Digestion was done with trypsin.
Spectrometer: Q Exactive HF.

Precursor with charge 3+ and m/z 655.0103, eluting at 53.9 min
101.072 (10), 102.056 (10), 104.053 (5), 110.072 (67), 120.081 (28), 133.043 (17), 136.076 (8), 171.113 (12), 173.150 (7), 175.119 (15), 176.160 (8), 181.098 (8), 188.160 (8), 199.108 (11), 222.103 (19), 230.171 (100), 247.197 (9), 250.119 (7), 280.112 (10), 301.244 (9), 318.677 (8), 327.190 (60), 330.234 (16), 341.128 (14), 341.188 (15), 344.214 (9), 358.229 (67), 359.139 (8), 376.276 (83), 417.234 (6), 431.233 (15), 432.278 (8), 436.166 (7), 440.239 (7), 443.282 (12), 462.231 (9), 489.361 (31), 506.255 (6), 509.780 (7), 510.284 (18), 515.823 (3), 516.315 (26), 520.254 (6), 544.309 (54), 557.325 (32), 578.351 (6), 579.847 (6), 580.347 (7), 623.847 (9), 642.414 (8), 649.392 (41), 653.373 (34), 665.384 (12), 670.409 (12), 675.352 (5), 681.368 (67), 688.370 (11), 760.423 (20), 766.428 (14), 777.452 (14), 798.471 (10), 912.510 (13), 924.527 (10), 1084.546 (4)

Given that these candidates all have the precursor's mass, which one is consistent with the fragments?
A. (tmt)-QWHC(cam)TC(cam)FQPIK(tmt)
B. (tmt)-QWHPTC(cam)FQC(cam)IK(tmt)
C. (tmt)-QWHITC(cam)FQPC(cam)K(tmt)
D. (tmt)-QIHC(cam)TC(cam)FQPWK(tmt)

Answer: B

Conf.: secure
Peak annotations: 230.171 = tag ion; 376.276 = y1; 681.368 = b3; 358.229 = b1; 110.072 = immonium H; 544.309 = b2; 649.392 = y3; 653.373 = a3; 489.361 = y2; 120.081 = immonium F; 516.315 = a2; 133.043 = immonium C(cam); 330.234 = a1; 341.188 = b3²⁺; 431.233 = b5-H2O²⁺; 341.128 = int. PTC(cam)-H2O; 777.452 = y4; 171.113 = int. PT-CO; 199.108 = int. PT; 924.527 = y5; 101.072 = immonium Q; 181.098 = int. PT-H2O; 359.139 = int. PTC(cam); 440.239 = b5²⁺; 436.166 = int. C(cam)FQ; 520.254 = b6²⁺; 1084.546 = y6